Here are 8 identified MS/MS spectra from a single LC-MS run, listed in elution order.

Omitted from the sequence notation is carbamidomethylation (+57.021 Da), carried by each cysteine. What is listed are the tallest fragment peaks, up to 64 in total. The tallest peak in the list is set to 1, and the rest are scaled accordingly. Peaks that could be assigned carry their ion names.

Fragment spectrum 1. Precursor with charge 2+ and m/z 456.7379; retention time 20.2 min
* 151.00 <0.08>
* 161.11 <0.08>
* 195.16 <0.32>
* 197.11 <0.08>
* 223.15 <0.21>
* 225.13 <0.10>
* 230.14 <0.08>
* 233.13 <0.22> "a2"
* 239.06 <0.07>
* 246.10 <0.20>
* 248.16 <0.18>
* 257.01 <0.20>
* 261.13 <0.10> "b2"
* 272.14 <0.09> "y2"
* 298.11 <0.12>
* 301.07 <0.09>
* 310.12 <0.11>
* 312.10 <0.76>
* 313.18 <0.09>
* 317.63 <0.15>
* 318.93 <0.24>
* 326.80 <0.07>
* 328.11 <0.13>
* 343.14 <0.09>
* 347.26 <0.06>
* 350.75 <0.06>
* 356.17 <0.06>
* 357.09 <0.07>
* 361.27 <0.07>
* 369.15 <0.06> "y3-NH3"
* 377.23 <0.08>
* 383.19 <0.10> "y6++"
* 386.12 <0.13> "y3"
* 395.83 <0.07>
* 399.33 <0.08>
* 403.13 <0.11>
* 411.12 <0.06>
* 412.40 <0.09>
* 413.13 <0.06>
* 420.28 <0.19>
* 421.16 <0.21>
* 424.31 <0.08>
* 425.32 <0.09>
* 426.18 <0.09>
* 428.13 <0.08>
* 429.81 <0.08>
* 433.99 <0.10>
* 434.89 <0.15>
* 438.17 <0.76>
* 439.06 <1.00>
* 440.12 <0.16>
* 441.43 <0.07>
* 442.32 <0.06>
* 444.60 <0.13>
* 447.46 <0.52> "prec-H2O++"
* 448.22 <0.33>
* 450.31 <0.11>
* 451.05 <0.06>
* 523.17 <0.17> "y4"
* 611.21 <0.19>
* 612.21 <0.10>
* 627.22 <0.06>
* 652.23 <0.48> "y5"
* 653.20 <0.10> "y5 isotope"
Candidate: FIEHNPR
Estimated confidence: near certain, 99%
Other contenders: none in contention
PTMs: none; Backbone bonds with an ion: 5 of 6; Protein: Constitutive lysine decarboxylase (ldcC, P52095); Neutral mass: 911.461 Da

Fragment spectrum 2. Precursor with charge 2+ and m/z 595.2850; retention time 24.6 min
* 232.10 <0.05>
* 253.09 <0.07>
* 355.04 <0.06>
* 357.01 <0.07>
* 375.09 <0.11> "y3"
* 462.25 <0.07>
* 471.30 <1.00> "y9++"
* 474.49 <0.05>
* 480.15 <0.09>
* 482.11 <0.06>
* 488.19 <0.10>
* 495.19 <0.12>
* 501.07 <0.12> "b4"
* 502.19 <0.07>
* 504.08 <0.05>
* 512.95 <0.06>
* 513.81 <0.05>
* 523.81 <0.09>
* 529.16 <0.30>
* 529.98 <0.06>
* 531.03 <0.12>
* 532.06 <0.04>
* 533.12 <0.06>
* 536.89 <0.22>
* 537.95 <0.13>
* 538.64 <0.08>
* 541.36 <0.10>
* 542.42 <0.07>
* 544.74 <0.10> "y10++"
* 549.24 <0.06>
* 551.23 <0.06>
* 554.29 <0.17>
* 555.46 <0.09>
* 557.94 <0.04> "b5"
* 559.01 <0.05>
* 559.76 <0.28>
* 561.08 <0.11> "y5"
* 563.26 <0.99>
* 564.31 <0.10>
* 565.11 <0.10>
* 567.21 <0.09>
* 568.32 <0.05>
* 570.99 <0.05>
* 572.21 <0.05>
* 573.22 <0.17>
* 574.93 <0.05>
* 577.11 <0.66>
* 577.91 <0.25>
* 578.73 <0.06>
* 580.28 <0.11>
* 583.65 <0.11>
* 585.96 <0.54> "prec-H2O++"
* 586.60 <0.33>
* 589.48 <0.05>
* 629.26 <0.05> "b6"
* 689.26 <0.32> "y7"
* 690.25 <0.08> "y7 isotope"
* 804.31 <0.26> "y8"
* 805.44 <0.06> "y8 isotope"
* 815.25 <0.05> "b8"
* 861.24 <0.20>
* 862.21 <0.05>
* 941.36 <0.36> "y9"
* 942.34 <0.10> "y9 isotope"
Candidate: TM[Oxidation]HDGASVSLR
Estimated confidence: near certain, 99%
Other contenders: none in contention
PTMs: oxidation on M2; Backbone bonds with an ion: 7 of 10; Protein: Uncharacterized protein YdeI (ydeI, P31130); Neutral mass: 1188.555 Da

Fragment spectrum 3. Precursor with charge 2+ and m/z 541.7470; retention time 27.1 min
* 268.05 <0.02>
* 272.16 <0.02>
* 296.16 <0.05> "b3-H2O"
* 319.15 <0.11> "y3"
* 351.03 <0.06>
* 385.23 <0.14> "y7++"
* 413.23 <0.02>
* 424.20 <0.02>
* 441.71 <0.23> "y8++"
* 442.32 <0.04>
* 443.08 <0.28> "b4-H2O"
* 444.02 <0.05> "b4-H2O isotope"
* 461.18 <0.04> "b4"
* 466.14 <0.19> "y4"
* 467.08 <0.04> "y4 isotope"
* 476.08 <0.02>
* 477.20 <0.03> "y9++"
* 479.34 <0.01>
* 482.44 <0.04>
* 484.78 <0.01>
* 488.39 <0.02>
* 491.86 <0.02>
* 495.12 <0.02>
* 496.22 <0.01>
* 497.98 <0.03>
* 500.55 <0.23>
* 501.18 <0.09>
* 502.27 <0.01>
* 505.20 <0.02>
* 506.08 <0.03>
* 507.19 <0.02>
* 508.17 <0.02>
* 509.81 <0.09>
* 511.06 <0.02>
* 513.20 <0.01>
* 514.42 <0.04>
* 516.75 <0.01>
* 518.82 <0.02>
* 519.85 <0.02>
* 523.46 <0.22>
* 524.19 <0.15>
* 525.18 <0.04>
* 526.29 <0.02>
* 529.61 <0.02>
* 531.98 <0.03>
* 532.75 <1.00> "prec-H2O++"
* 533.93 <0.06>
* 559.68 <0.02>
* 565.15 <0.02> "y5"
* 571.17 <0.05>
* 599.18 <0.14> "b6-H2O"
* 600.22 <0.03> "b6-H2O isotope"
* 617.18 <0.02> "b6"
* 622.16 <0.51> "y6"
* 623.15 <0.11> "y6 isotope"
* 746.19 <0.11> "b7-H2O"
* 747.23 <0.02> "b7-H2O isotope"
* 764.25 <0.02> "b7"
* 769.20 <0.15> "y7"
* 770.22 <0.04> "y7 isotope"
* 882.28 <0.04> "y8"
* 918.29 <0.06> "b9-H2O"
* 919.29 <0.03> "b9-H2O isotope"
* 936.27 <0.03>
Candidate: EALM[Oxidation]GVM[Oxidation]GDK
Estimated confidence: near certain, 99%
Other contenders: none in contention
PTMs: oxidation on M4 and oxidation on M7; Backbone bonds with an ion: 7 of 9; Protein: Protein translocase subunit SecD (secD, P0AG91); Neutral mass: 1081.479 Da

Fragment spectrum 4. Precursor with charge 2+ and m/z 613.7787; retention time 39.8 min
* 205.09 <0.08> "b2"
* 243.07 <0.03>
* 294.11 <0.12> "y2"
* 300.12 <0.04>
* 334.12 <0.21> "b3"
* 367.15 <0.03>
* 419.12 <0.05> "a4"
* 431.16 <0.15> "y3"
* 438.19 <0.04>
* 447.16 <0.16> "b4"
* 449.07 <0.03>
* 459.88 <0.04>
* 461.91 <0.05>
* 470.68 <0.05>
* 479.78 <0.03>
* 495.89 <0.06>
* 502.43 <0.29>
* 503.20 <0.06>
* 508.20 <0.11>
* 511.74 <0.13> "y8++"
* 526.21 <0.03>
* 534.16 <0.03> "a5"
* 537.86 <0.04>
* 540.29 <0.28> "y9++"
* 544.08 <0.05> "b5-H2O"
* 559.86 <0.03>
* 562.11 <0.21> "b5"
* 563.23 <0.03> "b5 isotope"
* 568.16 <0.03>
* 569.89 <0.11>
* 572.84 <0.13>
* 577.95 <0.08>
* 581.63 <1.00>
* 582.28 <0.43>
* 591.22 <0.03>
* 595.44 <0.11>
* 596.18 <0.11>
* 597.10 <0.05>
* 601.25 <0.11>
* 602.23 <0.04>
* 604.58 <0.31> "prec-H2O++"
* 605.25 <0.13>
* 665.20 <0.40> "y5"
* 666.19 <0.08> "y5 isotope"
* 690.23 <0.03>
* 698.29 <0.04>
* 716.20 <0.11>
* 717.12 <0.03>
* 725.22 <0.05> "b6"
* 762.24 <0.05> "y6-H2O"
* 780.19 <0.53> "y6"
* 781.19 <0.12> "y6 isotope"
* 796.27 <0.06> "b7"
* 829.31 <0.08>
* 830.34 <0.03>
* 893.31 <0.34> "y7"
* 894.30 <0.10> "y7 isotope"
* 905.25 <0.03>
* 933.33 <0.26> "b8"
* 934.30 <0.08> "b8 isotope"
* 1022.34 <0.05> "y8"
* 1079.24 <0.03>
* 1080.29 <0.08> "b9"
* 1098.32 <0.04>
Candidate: FGELDYAHM[Oxidation]K
Estimated confidence: near certain, 99%
Other contenders: none in contention
PTMs: oxidation on M9; Backbone bonds with an ion: 9 of 9; Protein: Chaperone protein ClpB (clpB, P63285); Neutral mass: 1225.543 Da

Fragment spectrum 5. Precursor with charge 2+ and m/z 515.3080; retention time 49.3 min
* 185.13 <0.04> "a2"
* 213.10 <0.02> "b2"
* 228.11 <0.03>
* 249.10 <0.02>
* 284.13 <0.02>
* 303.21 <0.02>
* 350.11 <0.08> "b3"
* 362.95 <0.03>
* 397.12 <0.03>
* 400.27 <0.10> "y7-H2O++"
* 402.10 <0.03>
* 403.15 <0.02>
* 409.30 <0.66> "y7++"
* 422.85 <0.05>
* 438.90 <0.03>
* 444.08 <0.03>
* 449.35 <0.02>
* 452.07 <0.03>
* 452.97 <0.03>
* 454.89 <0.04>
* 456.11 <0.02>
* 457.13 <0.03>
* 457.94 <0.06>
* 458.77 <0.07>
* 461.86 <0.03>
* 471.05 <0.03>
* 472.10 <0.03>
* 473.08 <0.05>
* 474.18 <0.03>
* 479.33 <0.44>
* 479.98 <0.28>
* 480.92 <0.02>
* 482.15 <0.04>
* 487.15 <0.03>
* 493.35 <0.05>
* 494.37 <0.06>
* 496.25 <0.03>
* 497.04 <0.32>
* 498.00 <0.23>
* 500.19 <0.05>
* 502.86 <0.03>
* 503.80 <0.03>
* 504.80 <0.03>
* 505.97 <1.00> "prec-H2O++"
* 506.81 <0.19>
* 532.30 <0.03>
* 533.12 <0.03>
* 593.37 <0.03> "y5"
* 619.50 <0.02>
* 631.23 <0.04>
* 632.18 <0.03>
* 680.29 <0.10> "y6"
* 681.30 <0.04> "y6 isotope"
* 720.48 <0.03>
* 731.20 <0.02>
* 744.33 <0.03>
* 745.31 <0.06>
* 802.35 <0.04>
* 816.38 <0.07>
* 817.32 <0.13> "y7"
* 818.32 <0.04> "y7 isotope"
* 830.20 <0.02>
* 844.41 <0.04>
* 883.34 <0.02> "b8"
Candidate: LVHSVSFLK
Estimated confidence: near certain, 98%
Other contenders: none in contention
PTMs: none; Backbone bonds with an ion: 4 of 8; Protein: Sodium/glutamate symporter (gltS, P0AER8); Neutral mass: 1028.601 Da

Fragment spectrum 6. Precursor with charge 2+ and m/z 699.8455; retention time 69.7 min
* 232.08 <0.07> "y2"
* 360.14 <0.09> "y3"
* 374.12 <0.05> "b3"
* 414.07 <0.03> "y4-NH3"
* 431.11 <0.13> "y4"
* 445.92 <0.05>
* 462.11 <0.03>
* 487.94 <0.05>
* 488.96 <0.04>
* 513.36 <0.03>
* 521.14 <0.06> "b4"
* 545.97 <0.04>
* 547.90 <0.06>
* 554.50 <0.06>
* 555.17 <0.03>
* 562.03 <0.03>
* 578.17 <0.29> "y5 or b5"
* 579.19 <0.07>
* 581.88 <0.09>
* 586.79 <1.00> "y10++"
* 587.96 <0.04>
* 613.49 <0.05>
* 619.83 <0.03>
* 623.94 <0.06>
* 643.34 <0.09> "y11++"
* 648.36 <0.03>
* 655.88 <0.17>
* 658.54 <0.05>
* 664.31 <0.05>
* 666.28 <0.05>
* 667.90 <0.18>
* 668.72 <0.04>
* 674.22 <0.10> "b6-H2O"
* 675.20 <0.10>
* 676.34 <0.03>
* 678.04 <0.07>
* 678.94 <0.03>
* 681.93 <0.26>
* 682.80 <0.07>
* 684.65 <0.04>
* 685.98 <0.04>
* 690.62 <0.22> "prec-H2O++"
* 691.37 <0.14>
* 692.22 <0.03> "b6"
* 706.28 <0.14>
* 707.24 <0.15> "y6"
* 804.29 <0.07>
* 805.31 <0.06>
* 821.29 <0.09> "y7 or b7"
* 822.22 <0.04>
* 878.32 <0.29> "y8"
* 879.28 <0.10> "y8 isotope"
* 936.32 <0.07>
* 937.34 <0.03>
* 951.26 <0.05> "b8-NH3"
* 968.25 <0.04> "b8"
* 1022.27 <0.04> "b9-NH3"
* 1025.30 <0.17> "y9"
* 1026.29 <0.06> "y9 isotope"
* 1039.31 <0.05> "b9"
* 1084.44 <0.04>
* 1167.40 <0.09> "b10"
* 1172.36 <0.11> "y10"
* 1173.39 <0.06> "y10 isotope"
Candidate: LLFM[Oxidation]GNEFAQGR
Estimated confidence: near certain, 99%
Other contenders: none in contention
PTMs: oxidation on M4; Backbone bonds with an ion: 8 of 11; Protein: 1,4-alpha-glucan branching enzyme GlgB (glgB, Q8X6X6); Neutral mass: 1397.676 Da

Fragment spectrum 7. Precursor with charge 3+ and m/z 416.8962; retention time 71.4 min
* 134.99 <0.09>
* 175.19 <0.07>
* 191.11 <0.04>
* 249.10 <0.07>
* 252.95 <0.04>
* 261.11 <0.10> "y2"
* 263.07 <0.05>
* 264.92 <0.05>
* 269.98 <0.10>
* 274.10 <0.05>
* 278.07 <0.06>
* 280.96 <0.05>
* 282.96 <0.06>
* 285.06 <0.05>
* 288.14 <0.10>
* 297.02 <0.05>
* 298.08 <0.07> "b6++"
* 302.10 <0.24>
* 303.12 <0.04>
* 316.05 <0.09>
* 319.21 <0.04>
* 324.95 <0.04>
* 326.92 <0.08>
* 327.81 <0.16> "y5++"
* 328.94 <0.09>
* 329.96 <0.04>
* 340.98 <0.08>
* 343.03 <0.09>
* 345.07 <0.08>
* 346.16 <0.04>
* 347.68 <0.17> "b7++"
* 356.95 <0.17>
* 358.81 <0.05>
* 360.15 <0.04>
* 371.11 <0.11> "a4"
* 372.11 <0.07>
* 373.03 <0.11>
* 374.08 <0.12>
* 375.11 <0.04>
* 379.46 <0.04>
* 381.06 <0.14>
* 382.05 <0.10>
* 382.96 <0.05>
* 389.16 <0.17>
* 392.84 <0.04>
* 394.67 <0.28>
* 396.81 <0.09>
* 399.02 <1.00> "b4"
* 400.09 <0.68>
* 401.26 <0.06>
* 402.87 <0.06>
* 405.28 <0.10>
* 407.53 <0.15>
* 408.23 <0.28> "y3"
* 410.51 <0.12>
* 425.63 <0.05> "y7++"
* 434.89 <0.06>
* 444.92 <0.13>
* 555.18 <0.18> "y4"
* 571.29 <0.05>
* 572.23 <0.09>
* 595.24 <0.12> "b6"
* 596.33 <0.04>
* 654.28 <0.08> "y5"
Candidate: GQNVPVVFFNK
Estimated confidence: near certain, 99%
Other contenders: none in contention
PTMs: none; Backbone bonds with an ion: 5 of 10; Protein: D-galactose/methyl-galactoside binding periplasmic protein MglB (mglB, P0AEE5); Neutral mass: 1247.667 Da

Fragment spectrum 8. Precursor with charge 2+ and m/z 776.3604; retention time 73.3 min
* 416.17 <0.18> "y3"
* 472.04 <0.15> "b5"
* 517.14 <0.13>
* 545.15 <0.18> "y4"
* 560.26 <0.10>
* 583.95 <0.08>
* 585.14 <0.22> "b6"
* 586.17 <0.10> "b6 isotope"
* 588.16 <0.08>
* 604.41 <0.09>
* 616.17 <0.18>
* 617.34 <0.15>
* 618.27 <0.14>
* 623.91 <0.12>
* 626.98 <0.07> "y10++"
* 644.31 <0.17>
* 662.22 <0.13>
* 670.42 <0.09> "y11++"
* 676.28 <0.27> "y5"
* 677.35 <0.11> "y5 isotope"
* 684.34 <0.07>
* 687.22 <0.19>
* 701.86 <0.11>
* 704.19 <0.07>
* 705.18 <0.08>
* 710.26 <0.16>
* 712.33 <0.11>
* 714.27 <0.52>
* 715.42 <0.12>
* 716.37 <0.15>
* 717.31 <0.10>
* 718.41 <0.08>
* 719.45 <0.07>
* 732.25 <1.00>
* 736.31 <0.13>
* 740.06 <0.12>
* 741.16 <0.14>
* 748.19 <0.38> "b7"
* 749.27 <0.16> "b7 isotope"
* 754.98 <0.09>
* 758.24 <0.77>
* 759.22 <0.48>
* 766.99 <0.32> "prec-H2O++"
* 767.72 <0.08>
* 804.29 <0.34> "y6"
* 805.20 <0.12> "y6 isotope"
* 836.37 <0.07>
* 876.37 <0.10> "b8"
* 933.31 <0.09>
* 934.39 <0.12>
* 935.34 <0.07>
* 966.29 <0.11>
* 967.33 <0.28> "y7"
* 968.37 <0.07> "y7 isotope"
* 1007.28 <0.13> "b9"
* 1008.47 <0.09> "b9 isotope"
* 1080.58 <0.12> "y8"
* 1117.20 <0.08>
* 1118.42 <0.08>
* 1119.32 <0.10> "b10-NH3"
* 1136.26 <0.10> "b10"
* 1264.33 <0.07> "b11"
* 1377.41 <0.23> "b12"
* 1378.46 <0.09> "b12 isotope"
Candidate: [Gln->pyro-Glu]-QTSGDLYQMEQIR
Estimated confidence: near certain, 99%
Other contenders: none in contention
PTMs: cyclisation to pyroglutamate on the N-terminus; Backbone bonds with an ion: 10 of 12; Protein: N-acetylneuraminate lyase (nanA, P0A6L5); Neutral mass: 1550.706 Da

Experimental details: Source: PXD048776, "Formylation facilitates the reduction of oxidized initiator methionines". Origin (species): Escherichia coli. Experimental condition: method: C18 nanoLC, Orbitrap Fusion Lumos, positive mode, DDA CID. The digestion used trypsin. The method of fragmentation was CID. Fragment m/z values are accurate only to about 0.5.